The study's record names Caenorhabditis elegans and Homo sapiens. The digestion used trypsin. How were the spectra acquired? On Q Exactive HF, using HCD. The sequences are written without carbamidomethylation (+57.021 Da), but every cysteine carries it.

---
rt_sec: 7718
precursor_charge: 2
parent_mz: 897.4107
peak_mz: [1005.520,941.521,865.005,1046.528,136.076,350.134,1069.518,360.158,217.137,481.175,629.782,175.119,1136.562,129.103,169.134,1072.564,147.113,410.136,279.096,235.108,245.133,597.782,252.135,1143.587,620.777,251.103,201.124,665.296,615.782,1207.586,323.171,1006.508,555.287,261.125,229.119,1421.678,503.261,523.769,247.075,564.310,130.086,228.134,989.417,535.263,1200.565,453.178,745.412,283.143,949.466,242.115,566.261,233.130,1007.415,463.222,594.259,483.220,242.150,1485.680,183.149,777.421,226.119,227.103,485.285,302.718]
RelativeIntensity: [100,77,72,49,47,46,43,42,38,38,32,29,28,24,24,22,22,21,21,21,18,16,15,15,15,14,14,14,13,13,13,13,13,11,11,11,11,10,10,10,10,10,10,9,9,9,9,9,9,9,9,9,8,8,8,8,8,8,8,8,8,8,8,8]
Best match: IMDYAMPYM[Oxidation]IQVM[Oxidation]R (90%)
PTMs: oxidation on M9 and oxidation on M13 | Calculated mass: 1792.8020 Da | Precursor error: +2.7 ppm | Bonds covered: 5 of 13 | Protein: Probable clathrin heavy chain 1 (chc-1, P34574)
Interpreted peaks: y1 at 175.119, y8 at 1069.518, y8^2 at 535.263, y9 at 1200.565, b2 at 245.133, b3 at 360.158, b5 at 594.259, y4-CH4SO at 485.285, y8-CH4SO at 1005.520, y8-CH4SO^2 at 503.261, y9-CH4SO at 1136.562, y12-CH4SO at 1485.680, a2 at 217.137, a5 at 566.261, Y immonium at 136.076